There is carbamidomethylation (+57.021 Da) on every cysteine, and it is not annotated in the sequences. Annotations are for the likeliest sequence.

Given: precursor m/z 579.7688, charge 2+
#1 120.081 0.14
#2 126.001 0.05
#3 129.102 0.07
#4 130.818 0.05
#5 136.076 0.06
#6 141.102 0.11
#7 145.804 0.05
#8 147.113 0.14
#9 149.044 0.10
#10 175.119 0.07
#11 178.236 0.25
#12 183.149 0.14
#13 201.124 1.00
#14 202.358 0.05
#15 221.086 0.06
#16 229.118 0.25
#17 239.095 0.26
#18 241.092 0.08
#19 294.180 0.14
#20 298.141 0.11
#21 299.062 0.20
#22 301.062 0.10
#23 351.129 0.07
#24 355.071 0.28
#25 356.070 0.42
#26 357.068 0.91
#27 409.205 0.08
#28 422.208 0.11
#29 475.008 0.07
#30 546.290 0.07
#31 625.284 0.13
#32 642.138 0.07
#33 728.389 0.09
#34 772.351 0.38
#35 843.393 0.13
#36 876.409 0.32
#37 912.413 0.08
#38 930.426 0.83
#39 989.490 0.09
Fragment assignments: 147.113 is y1 +K; 294.180 is y2 +F; 409.205 is y3 +D; 625.284 is y5 +SE; 772.351 is y6 +F; 843.393 is y7 +A; 930.426 is y8 +S; 229.118 is b2 +DL; 129.102 is y1-H2O; 912.413 is y8-H2O; 298.141 is b3-H2O; 201.124 is a2; 120.081 is immonium F
Candidate peptides: {"DLSAFSEDFK": "99%"}
Chemical formula: C52H75N11O19; Mass error: -0.9 ppm; Explained intensity: 46%; Bonds covered: 7 of 9; From protein: ADAM10 endopeptidase (LOC113500625, A0A7E5W9F3); Position in protein: 78-87; Protein's organism: Trichoplusia ni; Neutral mass: 1157.523 Da; Residues whose order the peaks leave open: D1-L2, S6-E7

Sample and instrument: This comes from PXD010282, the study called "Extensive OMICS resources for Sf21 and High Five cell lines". Species listed for the study: Spodoptera frugiperda and Trichoplusia ni. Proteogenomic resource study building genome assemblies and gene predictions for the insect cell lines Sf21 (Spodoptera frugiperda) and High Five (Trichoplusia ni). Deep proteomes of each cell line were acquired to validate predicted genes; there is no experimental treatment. Conditions of this sample: strain: High Five; material: cells; extract: tryptic peptides, high pH reversed-phase prefractionated; method: MaxQuant Andromeda peak list, HCD FTMS. Digested with trypsin. Fragment peaks have been charge-reduced to 1+ wherever their charge could be determined.